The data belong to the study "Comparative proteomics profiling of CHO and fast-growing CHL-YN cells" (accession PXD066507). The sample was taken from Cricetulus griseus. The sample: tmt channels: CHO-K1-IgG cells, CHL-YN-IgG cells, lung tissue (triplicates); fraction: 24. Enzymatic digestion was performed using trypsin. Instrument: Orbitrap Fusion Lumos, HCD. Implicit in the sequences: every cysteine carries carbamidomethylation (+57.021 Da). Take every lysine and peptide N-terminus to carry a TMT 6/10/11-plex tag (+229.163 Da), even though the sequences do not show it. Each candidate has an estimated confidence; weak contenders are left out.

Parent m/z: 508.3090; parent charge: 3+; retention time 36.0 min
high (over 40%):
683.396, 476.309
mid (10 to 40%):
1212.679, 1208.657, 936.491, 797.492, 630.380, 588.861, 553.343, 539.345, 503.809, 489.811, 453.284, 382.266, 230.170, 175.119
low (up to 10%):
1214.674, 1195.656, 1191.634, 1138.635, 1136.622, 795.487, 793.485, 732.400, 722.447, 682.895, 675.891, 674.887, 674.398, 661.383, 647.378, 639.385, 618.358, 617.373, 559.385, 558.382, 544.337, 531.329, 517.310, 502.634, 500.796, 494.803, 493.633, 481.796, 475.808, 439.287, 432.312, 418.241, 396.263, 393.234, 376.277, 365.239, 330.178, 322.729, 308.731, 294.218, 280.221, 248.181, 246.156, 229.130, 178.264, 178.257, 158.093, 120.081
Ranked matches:
#1 KGFNTVATAR: confident
Modifications: only the fixed ones; Elemental formula: C62[13C]8H117N17[15N]2O18; Precursor mass error: +1.2 ppm; Intensity explained: 40%; Precursor neutral mass: 1521.905 Da; Stretches of unproven order: none
What each peak is:
120.081	immonium F
158.093	y1-NH3
175.119	y1
229.130	y2-NH3
230.170	whole tag
246.156	y2
294.218	b1++
322.729	b2++
330.178	y3-NH3
396.263	b3++
418.241	y4
453.284	b4++
494.803	b5-H2O++
502.634	parent-NH3+++
503.809	b5++
517.310	y5
544.337	b6-H2O++
553.343	b6++
588.861	b7++
618.358	y6
630.380	b8-H2O++
639.385	b8++
732.400	y7
936.491	y9